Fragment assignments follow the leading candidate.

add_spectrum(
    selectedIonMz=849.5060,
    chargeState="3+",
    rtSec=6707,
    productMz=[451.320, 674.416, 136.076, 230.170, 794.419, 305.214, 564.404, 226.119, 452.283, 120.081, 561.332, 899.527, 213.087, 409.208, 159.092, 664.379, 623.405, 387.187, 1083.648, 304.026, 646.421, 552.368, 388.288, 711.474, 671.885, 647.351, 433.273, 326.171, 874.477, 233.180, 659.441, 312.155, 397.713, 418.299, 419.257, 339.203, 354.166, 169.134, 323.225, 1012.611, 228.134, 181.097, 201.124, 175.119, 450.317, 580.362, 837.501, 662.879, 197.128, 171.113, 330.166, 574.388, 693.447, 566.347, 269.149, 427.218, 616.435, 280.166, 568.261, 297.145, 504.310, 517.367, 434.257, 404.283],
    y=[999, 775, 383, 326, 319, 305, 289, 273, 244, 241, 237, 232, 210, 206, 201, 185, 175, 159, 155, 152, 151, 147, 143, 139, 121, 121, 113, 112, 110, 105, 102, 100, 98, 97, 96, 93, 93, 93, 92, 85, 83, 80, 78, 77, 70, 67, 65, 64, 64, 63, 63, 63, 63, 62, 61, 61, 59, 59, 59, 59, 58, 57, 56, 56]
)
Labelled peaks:
mz,ion
451.320,y1+ +K[+304.2071]
564.404,y2+ +I
711.474,y3+ +F
433.273,b1+ +[+304.2071]-Q
504.310,b2+ +A
561.332,b3+ +G
674.416,b4+ +L
899.527,b6+ +PQ
1012.611,b7+ +I
1083.648,b8+ +A
646.421,a4+
312.155,int(DLT-H2O)
326.171,int(PDL)
330.166,int(DLT)
339.203,int(LPQ)
427.218,int(PDLT)
120.081,immonium F
305.214,whole tag
Likeliest peptide: [+304.2071]-QAGLPQIAPDLTVVQFIK[+304.2071]
Estimated probability: 0.90
Molecular formula: C106[13C]14H198N24[15N]4O31
Calculated monoisotopic mass: 2545.5129 Da
Intensity explained: 43%
Bond coverage: 10 of 17
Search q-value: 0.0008
Protein: Solute carrier organic anion transporter family member 2B1 (Slco2b1, Q9JHI3)
Position in protein: 329-346
Order taken from the database: P5-Q6, P9-Q15

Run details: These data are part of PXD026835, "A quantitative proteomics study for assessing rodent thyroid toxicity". In terms of species, the sample is from Rattus norvegicus. Sample conditions: strain: Wistar (RjHan:WI), male; material: liver; fraction: 1. The protease here was trypsin. Peptides were fragmented with HCD and the spectra were recorded on Q Exactive HF.